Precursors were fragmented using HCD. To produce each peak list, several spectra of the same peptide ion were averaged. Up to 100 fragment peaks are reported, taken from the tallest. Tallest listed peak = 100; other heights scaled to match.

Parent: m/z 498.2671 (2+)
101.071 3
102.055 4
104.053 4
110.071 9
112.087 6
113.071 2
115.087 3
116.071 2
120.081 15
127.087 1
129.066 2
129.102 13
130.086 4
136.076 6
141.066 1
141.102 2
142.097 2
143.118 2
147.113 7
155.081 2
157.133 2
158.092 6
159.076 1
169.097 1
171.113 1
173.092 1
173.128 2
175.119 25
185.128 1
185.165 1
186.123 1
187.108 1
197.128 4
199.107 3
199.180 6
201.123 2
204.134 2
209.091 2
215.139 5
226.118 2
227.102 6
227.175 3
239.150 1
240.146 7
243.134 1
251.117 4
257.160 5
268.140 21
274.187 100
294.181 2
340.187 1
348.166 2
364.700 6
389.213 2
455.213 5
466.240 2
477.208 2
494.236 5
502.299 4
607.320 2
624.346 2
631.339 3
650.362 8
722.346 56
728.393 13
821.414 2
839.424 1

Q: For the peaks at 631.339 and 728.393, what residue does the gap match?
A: The spacing comes out at 97.054. That corresponds to proline (P), residue mass 97.053.

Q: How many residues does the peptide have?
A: A total of 8 residues.

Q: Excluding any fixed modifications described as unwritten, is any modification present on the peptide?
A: Yes, it bears cyclisation to pyroglutamate on Q1.

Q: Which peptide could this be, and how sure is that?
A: Q[-17.0265]RPELDVR 0.99

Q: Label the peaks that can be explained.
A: imm E = 102.055 | imm R-17 = 112.087 | y1-17 = 158.092 | y1 = 175.119 | internal PE-28 = 199.107 | internal PE-18 = 209.091 | internal EL-28 = 215.139 | internal PE = 227.102 | a2 = 240.146 | internal EL = 243.134 | y2-17 = 257.160 | b2 = 268.140 | y2 = 274.187 | internal PEL = 340.187 | b3-17 = 348.166 | y6(2+) = 364.700 | y3 = 389.213 | internal PELD = 455.213 | a4 = 466.240 | b4-17 = 477.208 | b4 = 494.236 | y4 = 502.299 | b5 = 607.320 | y5 = 631.339 | b6 = 722.346 | y6 = 728.393 | b7 = 821.414

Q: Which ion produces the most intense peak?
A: The peak at m/z 274.187 is assigned to y2, which represents the last 2 residues (VR), charge 1+.

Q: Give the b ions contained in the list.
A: b2, b4, b5, b6 and b7.